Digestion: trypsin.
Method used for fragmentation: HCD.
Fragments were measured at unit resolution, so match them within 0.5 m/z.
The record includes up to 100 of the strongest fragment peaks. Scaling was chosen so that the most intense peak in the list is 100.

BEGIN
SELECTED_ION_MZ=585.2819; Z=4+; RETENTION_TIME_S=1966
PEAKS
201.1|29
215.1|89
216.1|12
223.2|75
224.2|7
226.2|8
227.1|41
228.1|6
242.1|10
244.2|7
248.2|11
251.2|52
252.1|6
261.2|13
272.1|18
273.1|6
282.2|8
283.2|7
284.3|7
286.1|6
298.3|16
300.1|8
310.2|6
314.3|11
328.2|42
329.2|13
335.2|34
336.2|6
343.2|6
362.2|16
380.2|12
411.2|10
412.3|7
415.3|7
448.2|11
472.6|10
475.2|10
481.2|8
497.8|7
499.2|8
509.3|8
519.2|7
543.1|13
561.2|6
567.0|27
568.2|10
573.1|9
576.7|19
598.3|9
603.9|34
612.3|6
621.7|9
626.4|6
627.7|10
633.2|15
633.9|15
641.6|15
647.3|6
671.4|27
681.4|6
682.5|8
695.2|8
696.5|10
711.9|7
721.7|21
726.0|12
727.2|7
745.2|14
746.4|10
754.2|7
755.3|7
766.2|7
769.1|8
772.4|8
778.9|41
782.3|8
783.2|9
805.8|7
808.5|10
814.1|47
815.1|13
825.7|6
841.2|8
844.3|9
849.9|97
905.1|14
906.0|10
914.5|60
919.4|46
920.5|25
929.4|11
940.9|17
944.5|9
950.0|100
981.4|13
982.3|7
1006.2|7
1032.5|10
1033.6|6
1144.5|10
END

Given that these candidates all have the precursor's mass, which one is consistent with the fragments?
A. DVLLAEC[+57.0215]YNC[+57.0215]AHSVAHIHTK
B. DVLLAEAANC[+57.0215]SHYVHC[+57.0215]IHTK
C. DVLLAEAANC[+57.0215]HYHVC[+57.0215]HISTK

Answer: C
Matched ions (b and y): 12 for A, 22 for B and 26 for C.

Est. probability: 0.99
Matched peaks: 215.1 = b2, 248.2 = y2, 300.1 = a3, 310.2 = b3-H2O, 328.2 = b3, 335.2 = y3, 448.2 = y4, 543.1 = y13+++, 573.1 = y9++, 598.3 = b11++, 641.6 = y10++ or b6, 721.7 = y11++, 745.2 = y6, 814.1 = y13++, 844.3 = y7, 981.4 = y8, 982.3 = y8 isotope, 1006.2 = y17++, 1144.5 = y9